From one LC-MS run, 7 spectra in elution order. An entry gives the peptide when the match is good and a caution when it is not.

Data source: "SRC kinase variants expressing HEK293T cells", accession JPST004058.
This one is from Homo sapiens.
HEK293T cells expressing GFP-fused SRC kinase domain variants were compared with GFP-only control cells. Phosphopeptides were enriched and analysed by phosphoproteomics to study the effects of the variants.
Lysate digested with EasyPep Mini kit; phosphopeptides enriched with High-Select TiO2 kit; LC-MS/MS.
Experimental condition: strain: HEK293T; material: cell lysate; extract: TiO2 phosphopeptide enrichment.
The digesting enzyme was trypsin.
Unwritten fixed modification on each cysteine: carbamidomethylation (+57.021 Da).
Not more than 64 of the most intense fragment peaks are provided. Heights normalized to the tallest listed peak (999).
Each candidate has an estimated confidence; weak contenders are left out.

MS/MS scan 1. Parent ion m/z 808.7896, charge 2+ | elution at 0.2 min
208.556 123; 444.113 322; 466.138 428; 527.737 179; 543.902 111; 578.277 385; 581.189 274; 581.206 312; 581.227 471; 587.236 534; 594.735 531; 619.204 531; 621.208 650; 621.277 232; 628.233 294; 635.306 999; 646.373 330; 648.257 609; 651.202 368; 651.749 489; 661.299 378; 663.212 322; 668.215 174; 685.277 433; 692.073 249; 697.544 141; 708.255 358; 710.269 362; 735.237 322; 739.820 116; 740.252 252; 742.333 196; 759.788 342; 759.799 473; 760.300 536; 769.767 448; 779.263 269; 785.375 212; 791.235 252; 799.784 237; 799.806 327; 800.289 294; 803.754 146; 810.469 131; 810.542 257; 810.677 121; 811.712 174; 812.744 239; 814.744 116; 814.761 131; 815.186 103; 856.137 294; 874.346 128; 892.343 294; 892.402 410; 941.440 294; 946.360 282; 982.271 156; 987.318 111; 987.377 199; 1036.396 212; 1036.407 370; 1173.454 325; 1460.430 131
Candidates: {"AY(ph)EHSAY(ph)GHHER": "99%"}
Chemical formula: C63H87N21O26P2
Backbone bonds with an ion: 6 of 11
Source protein: Msx2-interacting protein (SPEN, Q96T58)
Interpreted peaks:
578.28,y4
635.31,y5
1036.40,y8
1173.45,y9
587.24,y9 2+
651.75,y10 2+
444.11,b3
668.22,b5
982.27,b7
759.80,precursor-H3PO4 2+
799.78,precursor-H2O 2+
760.30,precursor-H3PO4 2+ 13C
800.29,precursor-H2O 2+ 13C

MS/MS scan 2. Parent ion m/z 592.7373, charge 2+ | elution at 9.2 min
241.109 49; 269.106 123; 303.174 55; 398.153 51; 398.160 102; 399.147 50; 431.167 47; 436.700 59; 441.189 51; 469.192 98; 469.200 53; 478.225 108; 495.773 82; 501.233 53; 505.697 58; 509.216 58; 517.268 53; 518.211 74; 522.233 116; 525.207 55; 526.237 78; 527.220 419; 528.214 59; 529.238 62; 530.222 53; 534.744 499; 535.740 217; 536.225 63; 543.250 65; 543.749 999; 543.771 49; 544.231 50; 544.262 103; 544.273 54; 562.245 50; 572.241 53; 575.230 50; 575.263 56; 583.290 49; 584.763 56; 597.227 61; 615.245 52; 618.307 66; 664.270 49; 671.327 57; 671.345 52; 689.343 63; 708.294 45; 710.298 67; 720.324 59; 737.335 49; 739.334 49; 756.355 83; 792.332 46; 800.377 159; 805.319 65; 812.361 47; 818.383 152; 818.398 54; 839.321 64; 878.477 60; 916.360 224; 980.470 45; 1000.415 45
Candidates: {"MHEATSAET(ph)K": "80%", "MHEATS(ph)AETK": "20%"}
The fragments leave the site open.
Source protein: Ubiquitin carboxyl-terminal hydrolase 28 (USP28, Q96RU2)
Interpreted peaks (best match):
528.21,y4
615.25,y5
916.36,y8
527.22,y9 2+
269.11,b2
398.15,b3
469.19,b4
517.27,y5-H3PO4
597.23,y5-H2O
618.31,y6-H3PO4
689.34,y7-H3PO4
818.40,y8-H3PO4
478.23,y9-H3PO4 2+
518.21,y9-H2O 2+
710.30,b7-H2O
241.11,a2
543.75,precursor-H3PO4 2+

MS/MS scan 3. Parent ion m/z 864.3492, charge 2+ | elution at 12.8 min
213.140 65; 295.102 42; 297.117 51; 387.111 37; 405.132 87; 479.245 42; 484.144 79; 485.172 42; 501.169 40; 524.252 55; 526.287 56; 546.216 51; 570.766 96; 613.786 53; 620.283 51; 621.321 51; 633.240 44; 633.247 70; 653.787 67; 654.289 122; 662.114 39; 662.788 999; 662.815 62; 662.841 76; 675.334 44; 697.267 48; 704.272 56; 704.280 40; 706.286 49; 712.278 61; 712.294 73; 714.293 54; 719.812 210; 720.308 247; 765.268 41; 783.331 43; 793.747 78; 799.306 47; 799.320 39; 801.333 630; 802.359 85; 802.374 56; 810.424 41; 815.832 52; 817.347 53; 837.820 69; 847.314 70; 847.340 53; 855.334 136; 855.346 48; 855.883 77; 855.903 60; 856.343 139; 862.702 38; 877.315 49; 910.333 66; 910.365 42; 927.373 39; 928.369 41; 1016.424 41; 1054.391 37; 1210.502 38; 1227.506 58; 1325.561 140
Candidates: {"ECNPPNSQPASY(ph)QR": "99%"}
Chemical formula: C67H103N22O28PS
Backbone bonds with an ion: 9 of 13
Source protein: Peptidyl-prolyl cis-trans isomerase G (PPIG, Q13427)
Interpreted peaks:
546.22,y3
633.24,y4
704.28,y5
801.33,y6
1016.42,y8
1227.51,y10
662.79,y11 2+
719.81,y12 2+
501.17,b4
712.28,b6
799.31,b7
927.37,b8
783.33,y6-H2O
1210.50,y10-NH3
653.79,y11-H2O 2+
484.14,b4-NH3
910.33,b8-NH3
855.35,precursor-H2O 2+
524.25,internal PPNSQ
720.31,y12 2+ 13C
928.37,b8 13C

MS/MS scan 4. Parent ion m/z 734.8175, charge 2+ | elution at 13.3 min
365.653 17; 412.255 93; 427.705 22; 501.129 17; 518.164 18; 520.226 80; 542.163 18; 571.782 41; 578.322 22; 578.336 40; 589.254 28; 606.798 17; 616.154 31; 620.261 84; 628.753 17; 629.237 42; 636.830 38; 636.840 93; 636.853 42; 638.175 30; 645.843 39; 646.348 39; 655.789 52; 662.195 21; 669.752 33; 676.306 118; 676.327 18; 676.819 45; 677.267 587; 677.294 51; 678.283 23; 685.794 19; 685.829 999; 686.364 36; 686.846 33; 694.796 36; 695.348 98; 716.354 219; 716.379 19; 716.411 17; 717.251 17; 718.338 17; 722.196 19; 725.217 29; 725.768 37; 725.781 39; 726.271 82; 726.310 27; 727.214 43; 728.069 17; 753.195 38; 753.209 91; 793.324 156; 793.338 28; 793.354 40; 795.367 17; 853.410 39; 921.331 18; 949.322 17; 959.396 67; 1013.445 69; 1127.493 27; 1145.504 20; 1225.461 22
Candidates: {"ASAPERT(ph)PS(ph)PAPK": "85%", "other": "15%"}
Chemical formula: C56H95N17O25P2
Backbone bonds with an ion: 4 of 12
Interpreted peaks:
412.26,y4
676.31,y6
620.26,y10 2+
793.32,b7
1225.46,b11
695.35,b7-H3PO4
959.40,b9-H3PO4
1127.49,b11-H3PO4
685.83,precursor-H3PO4 2+

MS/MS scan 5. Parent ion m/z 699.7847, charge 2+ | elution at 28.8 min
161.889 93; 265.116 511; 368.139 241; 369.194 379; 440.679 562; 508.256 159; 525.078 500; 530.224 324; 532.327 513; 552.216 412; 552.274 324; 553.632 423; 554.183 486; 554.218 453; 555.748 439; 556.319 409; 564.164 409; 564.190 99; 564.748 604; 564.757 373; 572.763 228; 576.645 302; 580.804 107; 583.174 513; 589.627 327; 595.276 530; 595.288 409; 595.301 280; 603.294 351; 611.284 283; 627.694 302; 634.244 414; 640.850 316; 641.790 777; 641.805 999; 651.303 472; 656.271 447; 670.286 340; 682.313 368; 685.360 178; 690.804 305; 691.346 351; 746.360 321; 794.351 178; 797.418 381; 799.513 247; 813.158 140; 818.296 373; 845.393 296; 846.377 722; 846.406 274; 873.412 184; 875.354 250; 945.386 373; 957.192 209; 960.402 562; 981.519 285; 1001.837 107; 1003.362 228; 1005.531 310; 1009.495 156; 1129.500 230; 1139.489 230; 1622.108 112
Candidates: {"ATS(ph)VDYSSFADR": "55%", "AT(ph)SVDYSSFADR": "30%"}
The fragments leave the site open.
Source protein: Isoform 2 of C2 domain-containing protein 5 (C2CD5, Q86YS7-2)
Interpreted peaks (best match):
508.26,y4
595.29,y5
682.31,y6
845.39,y7
960.40,y8
554.18,b5
564.75,y10-H3PO4 2+

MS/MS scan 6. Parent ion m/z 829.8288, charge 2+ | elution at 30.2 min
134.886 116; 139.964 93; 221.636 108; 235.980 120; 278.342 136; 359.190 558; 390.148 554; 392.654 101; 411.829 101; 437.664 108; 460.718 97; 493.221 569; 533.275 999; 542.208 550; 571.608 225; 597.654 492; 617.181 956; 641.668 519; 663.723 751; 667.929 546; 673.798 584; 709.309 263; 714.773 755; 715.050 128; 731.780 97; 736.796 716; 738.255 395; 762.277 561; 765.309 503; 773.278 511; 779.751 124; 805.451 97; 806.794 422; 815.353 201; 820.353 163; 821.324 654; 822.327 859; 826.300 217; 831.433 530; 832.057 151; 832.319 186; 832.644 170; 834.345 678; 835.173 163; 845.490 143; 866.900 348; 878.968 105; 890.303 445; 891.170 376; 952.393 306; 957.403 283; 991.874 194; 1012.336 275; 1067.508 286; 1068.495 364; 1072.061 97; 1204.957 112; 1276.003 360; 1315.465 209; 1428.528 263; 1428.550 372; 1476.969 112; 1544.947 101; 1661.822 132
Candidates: {"MVIY(ph)DLHESTY(ph)K": "90%"}
Chemical formula: C68H105N15O27P2S
Backbone bonds with an ion: 6 of 11
Source protein: Very large A-kinase anchor protein (CRYBG3, Q68DQ2)
Interpreted peaks:
390.15,y2
957.40,y7
1315.47,y9
1428.55,y10
714.77,y10 2+
815.35,b6
952.39,b7
826.30,y6-H2O
821.32,precursor-NH3 2+

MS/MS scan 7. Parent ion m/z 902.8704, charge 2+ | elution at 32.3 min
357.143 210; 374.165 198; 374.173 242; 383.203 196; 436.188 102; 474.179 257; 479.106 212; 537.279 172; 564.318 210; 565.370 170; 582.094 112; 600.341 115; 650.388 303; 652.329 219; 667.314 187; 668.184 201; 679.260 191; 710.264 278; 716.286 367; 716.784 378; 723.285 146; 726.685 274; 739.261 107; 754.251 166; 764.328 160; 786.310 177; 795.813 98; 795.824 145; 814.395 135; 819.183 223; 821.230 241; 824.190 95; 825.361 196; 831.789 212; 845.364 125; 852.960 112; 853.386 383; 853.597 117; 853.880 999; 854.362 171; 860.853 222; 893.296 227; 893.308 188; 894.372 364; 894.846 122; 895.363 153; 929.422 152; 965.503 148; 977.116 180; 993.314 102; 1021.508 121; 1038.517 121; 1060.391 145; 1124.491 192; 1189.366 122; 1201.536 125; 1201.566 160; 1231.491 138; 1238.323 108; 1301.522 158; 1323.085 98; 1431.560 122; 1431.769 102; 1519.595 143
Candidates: {"SQASPS(ph)EDEETFELR": "40%", "SQASPSEDEET(ph)FELR": "20%", "other": "40%"}
The fragments leave the site open.
Interpreted peaks (best match):
564.32,y4
1431.56,y11
716.29,y11 2+
374.17,b4
786.31,y13-H2O 2+
357.14,b4-NH3
993.31,b9-H2O
853.88,precursor-H3PO4 2+
716.78,y11 2+ 13C